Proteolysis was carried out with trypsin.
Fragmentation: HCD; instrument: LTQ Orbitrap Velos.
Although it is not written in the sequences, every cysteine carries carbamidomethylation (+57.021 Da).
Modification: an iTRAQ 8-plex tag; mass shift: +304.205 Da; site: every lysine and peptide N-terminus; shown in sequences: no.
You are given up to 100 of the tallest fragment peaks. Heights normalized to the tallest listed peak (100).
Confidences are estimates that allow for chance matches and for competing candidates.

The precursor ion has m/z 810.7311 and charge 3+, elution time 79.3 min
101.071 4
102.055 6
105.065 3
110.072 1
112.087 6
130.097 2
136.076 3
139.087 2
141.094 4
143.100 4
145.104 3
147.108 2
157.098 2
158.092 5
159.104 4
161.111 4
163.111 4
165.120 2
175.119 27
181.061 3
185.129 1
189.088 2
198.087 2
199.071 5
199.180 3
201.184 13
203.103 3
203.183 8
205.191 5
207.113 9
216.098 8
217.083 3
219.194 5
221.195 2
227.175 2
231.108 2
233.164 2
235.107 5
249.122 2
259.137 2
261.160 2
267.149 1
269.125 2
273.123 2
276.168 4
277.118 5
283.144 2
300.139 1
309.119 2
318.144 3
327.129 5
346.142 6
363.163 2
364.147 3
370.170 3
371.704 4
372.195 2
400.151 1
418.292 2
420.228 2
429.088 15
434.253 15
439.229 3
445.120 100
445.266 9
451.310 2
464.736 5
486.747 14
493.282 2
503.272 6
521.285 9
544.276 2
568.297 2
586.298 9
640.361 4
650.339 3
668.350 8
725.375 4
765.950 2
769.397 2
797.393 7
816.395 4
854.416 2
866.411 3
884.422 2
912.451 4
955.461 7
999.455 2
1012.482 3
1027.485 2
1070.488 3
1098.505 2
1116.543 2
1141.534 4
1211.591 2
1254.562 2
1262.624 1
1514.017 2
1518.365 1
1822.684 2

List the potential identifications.
ESFESQFLADTERFYTR 99%

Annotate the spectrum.
- immonium Q, 101.071
- immonium E, 102.055
- immonium R-NH3, 112.087
- immonium Y, 136.076
- y(1)-NH3, 158.092
- y(1), 175.119
- y(2)-NH3, 259.137
- y(2), 276.168
- internal SFE-H2O, 346.142
- internal SQF, 363.163
- internal SFE, 364.147
- y(5)++, 371.704
- b(1), 434.253
- y(3), 439.229
- y(7)++, 486.747
- a(2), 493.282
- b(2)-H2O, 503.272
- b(2), 521.285
- y(8)++, 544.276
- y(4)-H2O, 568.297
- y(4), 586.298
- a(3), 640.361
- b(3)-H2O, 650.339
- b(3), 668.350
- y(5)-NH3, 725.375
- a(4), 769.397
- b(4), 797.393
- y(6)-NH3, 854.416
- b(5)-H2O, 866.411
- b(5), 884.422
- y(15)++, 955.461
- b(6), 1012.482
- y(8)-NH3, 1070.488
- b(7)-H2O, 1141.534

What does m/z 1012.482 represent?
The peak at m/z 1012.482 belongs to b(6), i.e. the first 6 residues (ESFESQ), charge 1+.